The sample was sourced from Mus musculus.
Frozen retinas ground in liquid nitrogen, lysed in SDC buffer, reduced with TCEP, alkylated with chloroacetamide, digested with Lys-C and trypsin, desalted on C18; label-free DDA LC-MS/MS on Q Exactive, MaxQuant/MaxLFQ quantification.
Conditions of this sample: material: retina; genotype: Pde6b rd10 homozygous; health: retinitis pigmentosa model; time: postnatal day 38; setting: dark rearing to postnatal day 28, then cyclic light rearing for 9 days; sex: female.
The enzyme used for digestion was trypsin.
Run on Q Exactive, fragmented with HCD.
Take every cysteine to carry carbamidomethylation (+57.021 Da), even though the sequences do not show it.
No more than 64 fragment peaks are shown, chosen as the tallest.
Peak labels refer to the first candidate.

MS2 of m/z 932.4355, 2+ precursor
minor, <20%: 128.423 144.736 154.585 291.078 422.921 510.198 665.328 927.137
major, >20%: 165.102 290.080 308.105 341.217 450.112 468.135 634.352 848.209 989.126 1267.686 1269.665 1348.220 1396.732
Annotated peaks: 290.080 int(CE), 308.105 b2, 341.217 y3, 450.112 int(CCE), 468.135 b3, 634.352 y13^2+, 1267.686 y13, 1396.732 y14
Candidate peptides:
1. FCCEPAGGLTSLTEPPK	0.90
Modifications: only the fixed ones | Molecular formula: C80H126N20O27S2 | Error: +1.2 ppm | Backbone bonds with an ion: 4 of 16 | Source protein: NADH dehydrogenase [ubiquinone] flavoprotein 2, mitochondrial (Ndufv2, Q9D6J6) | Protein positions: 222-238 | Species: Mus musculus | Measured neutral mass: 1862.856 Da | Residues whose order the peaks leave open: F1-C2, P5-E14, P15-K17